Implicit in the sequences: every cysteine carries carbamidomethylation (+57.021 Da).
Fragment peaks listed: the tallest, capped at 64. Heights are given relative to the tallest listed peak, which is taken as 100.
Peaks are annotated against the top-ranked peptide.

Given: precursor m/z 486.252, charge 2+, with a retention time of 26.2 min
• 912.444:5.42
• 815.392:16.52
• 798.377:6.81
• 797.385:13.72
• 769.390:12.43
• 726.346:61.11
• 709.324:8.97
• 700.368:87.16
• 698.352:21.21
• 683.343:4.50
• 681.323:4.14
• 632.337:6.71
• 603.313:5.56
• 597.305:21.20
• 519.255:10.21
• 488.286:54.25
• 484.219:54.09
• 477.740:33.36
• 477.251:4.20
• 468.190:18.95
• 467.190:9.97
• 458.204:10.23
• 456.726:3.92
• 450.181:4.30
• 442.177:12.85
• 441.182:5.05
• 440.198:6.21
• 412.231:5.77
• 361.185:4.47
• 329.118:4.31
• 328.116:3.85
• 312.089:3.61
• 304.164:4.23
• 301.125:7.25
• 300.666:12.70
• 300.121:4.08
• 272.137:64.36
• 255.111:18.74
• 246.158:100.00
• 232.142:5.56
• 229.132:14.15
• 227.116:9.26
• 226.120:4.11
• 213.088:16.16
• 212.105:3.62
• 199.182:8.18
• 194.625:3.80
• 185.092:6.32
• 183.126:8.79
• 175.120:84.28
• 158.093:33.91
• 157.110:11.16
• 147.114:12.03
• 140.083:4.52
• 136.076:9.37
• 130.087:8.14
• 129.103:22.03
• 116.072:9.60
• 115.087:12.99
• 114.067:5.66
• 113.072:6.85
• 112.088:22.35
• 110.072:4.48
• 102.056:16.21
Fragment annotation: {"y1 +R": 175.120, "y2 +A": 246.158, "y4 +LE": 488.286, "y5 +D": 603.313, "y6 +P": 700.368, "y7 +D": 815.392, "b2 +RD": 272.137, "b4 +PD": 484.219, "b5 +L": 597.305, "b6 +E": 726.346, "b7 +A": 797.385, "y1-H2O": 157.110, "y1-NH3": 158.093, "y2-NH3": 229.132, "y6-NH3": 683.343, "b2-NH3": 255.111, "b4-NH3": 467.190, "b6-NH3": 709.324, "a6": 698.352, "a7": 769.390, "prec-H2O^2": 477.251, "prec-NH3^2": 477.740, "DP-CO internal": 185.092, "DP internal": 213.088, "DPD internal": 328.116, "imm(E)": 102.056, "imm(R-NH3)": 112.088}
Possible sequences: {"RDPDLEAR": "very high, 99%"}
Modified residues: none | Calculated monoisotopic mass: 970.4832 Da | Bonds covered: 7 of 7 | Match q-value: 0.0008 | Protein: Angiotensin-converting enzyme (BmAcer, Q9NDS8) | Organism: Bombyx mori | Observed mass: 970.489 Da | Termini: one end was not made by the enzyme | Residues the ladder does not order: none

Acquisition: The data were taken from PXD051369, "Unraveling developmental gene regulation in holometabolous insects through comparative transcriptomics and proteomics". In terms of species, the sample is from Bombyx mori. The protein sample was treated with trypsin for digestion. For these measurements the instrument was Orbitrap Exploris 480 and fragmentation was done by HCD.